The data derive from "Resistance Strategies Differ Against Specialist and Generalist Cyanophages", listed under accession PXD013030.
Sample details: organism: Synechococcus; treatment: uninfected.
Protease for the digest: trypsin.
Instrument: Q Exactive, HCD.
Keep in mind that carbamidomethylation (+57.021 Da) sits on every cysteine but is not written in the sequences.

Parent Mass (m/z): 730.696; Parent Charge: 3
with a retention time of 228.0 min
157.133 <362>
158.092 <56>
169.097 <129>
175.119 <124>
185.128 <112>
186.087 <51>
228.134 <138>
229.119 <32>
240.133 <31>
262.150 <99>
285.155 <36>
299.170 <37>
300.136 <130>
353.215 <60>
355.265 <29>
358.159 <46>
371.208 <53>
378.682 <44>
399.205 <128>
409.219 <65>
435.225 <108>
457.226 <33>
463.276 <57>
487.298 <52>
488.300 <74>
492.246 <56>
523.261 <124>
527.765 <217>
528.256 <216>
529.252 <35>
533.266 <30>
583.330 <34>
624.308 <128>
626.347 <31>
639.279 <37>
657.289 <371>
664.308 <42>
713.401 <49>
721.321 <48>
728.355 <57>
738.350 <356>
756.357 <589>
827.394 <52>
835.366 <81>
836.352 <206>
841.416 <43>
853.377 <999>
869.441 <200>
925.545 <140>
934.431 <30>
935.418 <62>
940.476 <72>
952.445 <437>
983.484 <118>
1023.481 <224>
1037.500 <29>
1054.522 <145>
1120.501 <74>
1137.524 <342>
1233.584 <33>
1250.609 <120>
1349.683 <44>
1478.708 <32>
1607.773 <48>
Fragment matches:
- 175.119: y1
- 262.150: y2
- 409.219: y3
- 523.261: y4
- 624.308: y5
- 738.350: y6
- 853.377: y7
- 952.445: y8
- 1023.481: y9
- 1137.524: y10
- 1250.609: y11
- 1349.683: y12
- 1478.708: y13
- 1607.773: y14
- 185.128: b2
- 353.215: b4
- 583.330: b6
- 841.416: b8
- 940.476: b9
- 158.092: y1-NH3
- 721.321: y6-NH3
- 835.366: y7-H2O
- 836.352: y7-NH3
- 934.431: y8-H2O
- 935.418: y8-NH3
- 1120.501: y10-NH3
- 1233.584: y11-NH3
- 157.133: a2
- 169.097: internal-PA
- 186.087: internal-NA
- 228.134: internal-IN
- 229.119: internal-VE
- 285.155: internal-NAV
- 299.170: internal-INA
- 300.136: internal-PAM
- 358.159: internal-VEE
- 399.205: internal-PAMV
- 457.226: internal-VEEV
- 657.289: internal-PAMVEE
Suggested sequence: AIPAMVEEVINAVDNTNFSR (confidence 0.90)
Calculated mass: 2189.0787 Da | Intensity explained: 69% | Observed mass: 2189.066 Da | Order taken from the database: A1-I2, P3-A4, M5-V6